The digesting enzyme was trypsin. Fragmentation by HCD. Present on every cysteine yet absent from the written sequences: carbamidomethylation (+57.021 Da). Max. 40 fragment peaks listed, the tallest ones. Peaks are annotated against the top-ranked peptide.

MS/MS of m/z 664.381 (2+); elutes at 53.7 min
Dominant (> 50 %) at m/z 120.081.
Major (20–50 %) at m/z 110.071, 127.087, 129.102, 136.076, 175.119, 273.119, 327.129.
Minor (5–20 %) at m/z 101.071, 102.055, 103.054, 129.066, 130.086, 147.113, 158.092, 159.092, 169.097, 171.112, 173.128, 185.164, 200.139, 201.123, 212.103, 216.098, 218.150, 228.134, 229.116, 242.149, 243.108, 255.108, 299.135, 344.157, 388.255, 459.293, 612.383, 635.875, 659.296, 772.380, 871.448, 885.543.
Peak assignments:
147.11  y1+
218.15  y2+
388.26  y4+
459.29  y5+
885.54  y9+
216.10  b2+
273.12  b3+
344.16  b4+
129.10  y1-H2O+
130.09  y1-NH3+
200.14  y2-H2O+
201.12  y2-NH3+
255.11  b3-H2O+
327.13  b4-NH3+
228.13  int(GAV)
242.15  int(AVA)
243.11  int(NGA)
102.06  immonium E
Call: TNGAVALLEAGLAK - 99%
Elemental formula: C58H102N16O19 | Explained intensity: 38% | Cleavages seen: 8 of 13 | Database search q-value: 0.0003 | Order taken from the database: T1-N2, A6-E9, G11-L12